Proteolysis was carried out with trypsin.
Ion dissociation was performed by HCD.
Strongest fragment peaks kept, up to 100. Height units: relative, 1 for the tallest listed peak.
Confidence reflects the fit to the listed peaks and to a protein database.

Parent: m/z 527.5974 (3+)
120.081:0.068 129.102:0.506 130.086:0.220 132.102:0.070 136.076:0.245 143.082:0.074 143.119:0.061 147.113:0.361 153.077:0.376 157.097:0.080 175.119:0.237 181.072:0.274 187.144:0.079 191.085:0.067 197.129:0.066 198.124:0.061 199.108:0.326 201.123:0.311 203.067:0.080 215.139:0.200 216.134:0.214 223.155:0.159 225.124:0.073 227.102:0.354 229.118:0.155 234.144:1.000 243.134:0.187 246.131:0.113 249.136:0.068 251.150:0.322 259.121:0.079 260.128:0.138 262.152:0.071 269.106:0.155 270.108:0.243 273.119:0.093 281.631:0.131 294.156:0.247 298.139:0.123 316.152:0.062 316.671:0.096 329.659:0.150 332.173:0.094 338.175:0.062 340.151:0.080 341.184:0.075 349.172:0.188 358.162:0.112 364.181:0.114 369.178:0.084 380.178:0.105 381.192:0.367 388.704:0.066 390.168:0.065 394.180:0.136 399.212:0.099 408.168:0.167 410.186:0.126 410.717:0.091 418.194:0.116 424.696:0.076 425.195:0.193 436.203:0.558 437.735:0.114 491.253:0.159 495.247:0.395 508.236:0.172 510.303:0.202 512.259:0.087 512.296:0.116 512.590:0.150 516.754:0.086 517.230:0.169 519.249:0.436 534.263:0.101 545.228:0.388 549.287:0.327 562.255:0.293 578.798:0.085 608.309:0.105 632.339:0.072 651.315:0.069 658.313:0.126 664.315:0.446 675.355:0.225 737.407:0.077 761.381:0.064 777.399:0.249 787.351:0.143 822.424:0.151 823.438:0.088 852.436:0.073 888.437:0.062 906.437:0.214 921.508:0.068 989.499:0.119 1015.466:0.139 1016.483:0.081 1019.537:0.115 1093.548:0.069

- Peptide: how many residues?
  It has 13 residues.

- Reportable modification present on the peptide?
  Affirmative: carbamylation on the N-terminus.

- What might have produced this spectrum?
  [+43.0058]-HLMHLELDISDSK (near certain)

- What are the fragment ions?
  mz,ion
147.11,y1
234.14,y2
349.17,y3
436.20,y4
549.29,y5
664.32,y6
777.40,y7
906.44,y8
578.80,y10++
181.07,b1
294.16,b2
425.20,b3
562.26,b4
281.63,b4++
338.18,b5++
516.75,b8++
129.10,y1-H2O
130.09,y1-NH3
216.13,y2-H2O
418.19,y4-H2O
888.44,y8-H2O
153.08,a1
534.26,a4
298.14,int. DIS-H2O
316.15,int. DIS
340.15,int. ELD-H2O
358.16,int. ELD

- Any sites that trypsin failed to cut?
  Zero.

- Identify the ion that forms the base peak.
  Peak at m/z 234.144, assigned y2: the last 2 residues (SK), charge 1+.